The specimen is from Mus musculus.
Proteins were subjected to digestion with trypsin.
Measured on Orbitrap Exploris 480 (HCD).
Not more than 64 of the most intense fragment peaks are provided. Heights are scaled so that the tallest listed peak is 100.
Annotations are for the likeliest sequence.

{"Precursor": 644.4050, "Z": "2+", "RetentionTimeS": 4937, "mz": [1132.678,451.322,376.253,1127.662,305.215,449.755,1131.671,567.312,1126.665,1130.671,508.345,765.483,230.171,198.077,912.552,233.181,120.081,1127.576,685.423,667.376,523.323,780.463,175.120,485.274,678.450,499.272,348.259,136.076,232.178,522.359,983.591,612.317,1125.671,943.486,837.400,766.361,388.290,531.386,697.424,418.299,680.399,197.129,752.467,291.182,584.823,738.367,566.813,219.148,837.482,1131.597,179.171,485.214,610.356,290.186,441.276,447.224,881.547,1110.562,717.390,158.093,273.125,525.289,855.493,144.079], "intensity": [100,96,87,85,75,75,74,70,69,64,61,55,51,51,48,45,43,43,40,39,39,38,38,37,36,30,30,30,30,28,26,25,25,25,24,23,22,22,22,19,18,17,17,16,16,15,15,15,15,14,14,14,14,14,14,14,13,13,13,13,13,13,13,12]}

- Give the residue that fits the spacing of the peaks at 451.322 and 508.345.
  The step is 57.023; glycine (G) has residue mass 57.021 and matches it.

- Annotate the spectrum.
  imm F 120.081, intact tag 305.215, a1 348.259, b1 376.253, y1 451.322, y2 508.345, b2 523.323, b3 610.356, b4 667.376, y4 678.450, a5 752.467, y5 765.483, b5 780.463, b6 837.482, y6 912.552

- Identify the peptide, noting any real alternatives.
  (tmtpro)-AFSGLGK(tmtpro)
ID confidence: very strong
Not ruled out: none

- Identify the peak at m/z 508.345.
  m/z 508.345 is identified as y2, representing the last 2 residues (GK), charge 1+.

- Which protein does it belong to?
  Chondroadherin-like protein (Chadl, E9Q7T7), residues 636 to 642.